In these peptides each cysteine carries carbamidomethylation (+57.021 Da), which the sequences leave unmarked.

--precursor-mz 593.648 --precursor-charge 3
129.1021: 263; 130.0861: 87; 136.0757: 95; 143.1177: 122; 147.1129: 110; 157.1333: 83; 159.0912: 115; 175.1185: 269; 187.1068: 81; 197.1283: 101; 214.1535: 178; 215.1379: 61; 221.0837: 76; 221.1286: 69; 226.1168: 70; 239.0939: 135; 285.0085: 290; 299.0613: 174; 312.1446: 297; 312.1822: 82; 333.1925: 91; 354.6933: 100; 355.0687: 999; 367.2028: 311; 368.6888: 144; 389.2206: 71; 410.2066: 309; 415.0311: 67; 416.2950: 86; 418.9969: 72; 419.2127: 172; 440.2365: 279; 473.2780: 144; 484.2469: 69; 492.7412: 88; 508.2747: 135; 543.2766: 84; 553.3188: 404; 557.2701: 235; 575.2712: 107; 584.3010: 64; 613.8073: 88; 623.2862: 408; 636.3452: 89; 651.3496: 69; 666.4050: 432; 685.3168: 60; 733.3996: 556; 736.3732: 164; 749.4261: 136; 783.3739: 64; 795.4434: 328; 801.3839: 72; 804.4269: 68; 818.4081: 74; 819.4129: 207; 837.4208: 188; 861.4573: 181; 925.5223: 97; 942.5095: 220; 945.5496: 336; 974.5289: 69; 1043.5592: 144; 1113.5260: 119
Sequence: DVRHDITFELIQHR
How sure: firm
Also possible: -
Elemental formula: C78H123N25O23
Monoisotopic mass: 1777.9224 Da
Bond coverage: 10 of 13
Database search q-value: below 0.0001
Taxon: Bacillus atrophaeus
Neutral mass: 1777.922 Da
Order not shown by the fragments: D1-H4
Assigned peaks: 175.1185 is y1 | 187.1068 is a2 | 197.1283 is int(IT-H2O) | 215.1379 is int(IT) | 312.1446 is b5^2 | 312.1822 is y2 | 368.6888 is b6^2 | 389.2206 is y6-H2O^2 | 410.2066 is b7-H2O^2 | 419.2127 is b7^2 | 440.2365 is y3 | 492.7412 is b8^2 | 553.3188 is y4 | 557.2701 is b9^2 | 613.8073 is b10^2 | 623.2862 is b5 | 636.3452 is y10^2 | 666.4050 is y5 | 736.3732 is b6 | 795.4434 is y6 | 819.4129 is b7-H2O | 837.4208 is b7 | 942.5095 is y7 | 1043.5592 is y8 | 1113.5260 is b9

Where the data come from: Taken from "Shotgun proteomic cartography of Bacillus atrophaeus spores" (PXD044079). Sample from Bacillus atrophaeus ATCC 9372. Recorded for this sample: strain: ATCC 9372; material: spores; extract: SDS-PAGE single band, trypsin digest. The peptides come from proteins digested with trypsin. Acquired on Q Exactive HF.